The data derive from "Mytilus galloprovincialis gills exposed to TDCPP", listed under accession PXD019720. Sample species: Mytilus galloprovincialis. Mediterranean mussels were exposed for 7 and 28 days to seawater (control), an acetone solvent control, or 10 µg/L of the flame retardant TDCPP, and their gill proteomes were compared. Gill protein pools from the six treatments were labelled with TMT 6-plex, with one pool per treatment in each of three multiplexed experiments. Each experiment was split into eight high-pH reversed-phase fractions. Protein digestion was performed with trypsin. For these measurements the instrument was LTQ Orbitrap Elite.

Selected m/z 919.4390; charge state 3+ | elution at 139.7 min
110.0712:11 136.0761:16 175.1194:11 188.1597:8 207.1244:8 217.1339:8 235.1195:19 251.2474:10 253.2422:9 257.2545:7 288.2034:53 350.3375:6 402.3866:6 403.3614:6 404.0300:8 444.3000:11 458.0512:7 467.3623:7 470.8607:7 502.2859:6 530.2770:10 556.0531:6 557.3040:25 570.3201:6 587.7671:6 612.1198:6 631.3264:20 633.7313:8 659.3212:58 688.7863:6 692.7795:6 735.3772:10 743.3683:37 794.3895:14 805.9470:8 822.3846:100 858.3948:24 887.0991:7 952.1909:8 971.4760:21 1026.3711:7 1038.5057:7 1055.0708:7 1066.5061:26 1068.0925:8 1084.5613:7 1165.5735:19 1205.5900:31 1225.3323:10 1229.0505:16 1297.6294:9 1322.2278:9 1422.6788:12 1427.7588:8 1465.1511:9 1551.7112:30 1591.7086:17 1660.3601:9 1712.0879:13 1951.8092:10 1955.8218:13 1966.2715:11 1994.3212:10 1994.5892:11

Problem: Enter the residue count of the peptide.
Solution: Its length is 23 residues.

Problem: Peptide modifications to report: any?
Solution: Affirmative: a TMT 6/10/11-plex tag on the N-terminus.

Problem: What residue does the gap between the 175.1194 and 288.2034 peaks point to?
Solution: With a residue mass of 113.0841, leucine or isoleucine (L/I) matches the gap of 113.0840.

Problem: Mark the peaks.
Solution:
y1 175.1194
y2 288.2034
y5 557.3040
y7 743.3683
y8 858.3948
y9 971.4760
y11 1205.5900
b3 530.2770
b4 659.3212
b5 822.3846
b7 1066.5061
b8 1165.5735
b11 1422.6788
b12 1551.7112
a3 502.2859
a4 631.3264
a5 794.3895
a7 1038.5057
PH-CO internal 207.1244
PH internal 235.1195
Imm-H 110.0712
Imm-Y 136.0761

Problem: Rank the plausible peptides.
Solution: (tmt)-DGQEYPFVAEGEPHIDGEPGDLR, 0.99

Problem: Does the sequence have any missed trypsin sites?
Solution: There are none.

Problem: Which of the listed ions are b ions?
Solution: b3, b4, b5, b7, b8, b11 and b12.